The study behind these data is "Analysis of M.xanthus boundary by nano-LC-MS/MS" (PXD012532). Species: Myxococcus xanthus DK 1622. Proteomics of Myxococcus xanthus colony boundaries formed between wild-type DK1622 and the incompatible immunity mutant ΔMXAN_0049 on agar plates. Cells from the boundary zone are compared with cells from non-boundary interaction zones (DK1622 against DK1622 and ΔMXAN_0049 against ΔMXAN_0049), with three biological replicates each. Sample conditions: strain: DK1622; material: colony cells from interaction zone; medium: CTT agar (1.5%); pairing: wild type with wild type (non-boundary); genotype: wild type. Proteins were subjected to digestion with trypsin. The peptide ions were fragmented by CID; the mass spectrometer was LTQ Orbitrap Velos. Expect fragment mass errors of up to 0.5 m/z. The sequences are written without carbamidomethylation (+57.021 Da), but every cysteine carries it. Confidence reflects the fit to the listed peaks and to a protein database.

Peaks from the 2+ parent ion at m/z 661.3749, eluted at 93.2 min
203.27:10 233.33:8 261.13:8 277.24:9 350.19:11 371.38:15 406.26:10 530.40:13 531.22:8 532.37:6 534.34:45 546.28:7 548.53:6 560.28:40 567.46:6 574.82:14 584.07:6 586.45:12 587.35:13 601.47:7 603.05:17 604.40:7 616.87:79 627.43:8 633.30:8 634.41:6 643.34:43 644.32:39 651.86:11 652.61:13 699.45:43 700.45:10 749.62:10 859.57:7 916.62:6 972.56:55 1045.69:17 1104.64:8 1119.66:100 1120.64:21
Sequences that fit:
* YLEKPDLLFLA [99%]
Mods: none
Elemental formula: C65H100N12O17
Theoretical neutral mass: 1320.7329 Da
Mass error: +1.7 ppm
Explained intensity: 55%
Cleavages seen: 7 of 10
Organism: Myxococcus xanthus
Peptide ends: one end was not made by the enzyme
Residues whose order the peaks leave open: Y1-L2, P5-L7
Fragment matches:
1119.66: b_9
616.87: b_10 2+
972.56: b_8
534.34: b_4
560.28: b_9 2+
1120.64: b_9 M+1
1045.69: y_9
652.61: p-H2O 2+
350.19: y_3
406.26: b_3
203.27: y_2
277.24: b_2
859.57: b_7
916.62: y_8